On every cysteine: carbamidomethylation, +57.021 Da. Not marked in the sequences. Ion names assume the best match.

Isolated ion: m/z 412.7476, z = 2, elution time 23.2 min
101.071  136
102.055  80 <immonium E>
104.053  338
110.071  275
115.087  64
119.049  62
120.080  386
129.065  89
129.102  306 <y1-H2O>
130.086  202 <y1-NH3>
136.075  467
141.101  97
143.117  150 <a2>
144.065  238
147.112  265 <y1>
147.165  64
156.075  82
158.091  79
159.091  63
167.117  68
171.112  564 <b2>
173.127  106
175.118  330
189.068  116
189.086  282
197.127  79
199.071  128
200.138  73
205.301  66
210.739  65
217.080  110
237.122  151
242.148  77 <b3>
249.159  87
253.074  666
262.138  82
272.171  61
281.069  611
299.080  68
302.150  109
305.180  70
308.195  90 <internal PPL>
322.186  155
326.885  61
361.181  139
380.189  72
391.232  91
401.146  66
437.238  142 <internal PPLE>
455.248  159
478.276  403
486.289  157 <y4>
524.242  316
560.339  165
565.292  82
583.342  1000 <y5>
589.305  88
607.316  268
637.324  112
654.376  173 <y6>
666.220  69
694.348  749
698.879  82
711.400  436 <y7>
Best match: IGAPPLEK (secure)
Modified residues: none
Formula: C38H65N9O11
Monoisotopic mass: 823.4804 Da
Intensity explained: 29%
Source protein: Trifunctional enzyme subunit beta, mitochondrial (LOC116287320, A0A6P8HB05)
Residues the ladder does not order: P5-E7

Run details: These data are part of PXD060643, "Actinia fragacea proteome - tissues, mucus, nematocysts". Species: Actinia fragacea. Sample conditions: extract: SDT buffer protein extract, trypsin digest. Proteins were cut into peptides with trypsin. MS instrument: Q Exactive HF.